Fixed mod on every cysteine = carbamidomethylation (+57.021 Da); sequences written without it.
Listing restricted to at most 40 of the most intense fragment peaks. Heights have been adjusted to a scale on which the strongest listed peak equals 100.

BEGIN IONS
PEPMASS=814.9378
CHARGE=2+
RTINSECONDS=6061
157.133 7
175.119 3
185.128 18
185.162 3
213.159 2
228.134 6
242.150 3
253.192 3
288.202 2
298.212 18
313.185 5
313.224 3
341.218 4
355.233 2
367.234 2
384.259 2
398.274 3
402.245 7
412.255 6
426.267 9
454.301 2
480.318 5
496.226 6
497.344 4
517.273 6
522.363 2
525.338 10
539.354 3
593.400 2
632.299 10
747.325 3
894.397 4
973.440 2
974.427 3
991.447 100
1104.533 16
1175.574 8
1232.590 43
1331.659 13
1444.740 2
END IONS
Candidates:
1. ALLVGALPFDDDNLR: near certain
PTMs: none | Chemical formula: C73H117N19O23 | Calculated mass: 1627.8570 Da | Error: +2.5 ppm | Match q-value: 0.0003 | Observed mass: 1627.861 Da | Specificity: one end was not made by the enzyme | Residues the ladder does not order: A1-L2
Interpreted peaks: 157.133 (a(2)) | 175.119 (y(1)) | 185.128 (b(2)) | 213.159 (int LV) | 228.134 (int NL) | 242.150 (int GAL) | 288.202 (y(2)) | 298.212 (b(3)) | 341.218 (int LVGA) | 402.245 (y(3)) | 454.301 (b(5)) | 496.226 (y(8)++) | 497.344 (a(6)) | 517.273 (y(4)) | 525.338 (b(6)) | 632.299 (y(5)) | 747.325 (y(6)) | 894.397 (y(7)) | 973.440 (y(8)-H2O) | 974.427 (y(8)-NH3) | 991.447 (y(8)) | 1104.533 (y(9)) | 1175.574 (y(10)) | 1232.590 (y(11)) | 1331.659 (y(12)) | 1444.740 (y(13))

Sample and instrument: The sample was taken from Homo sapiens. Sample details: material: frontal cortex; clinical group: Alzheimer's disease. Cleavage enzyme: trypsin. For these measurements the instrument was Orbitrap Eclipse and fragmentation was done by HCD.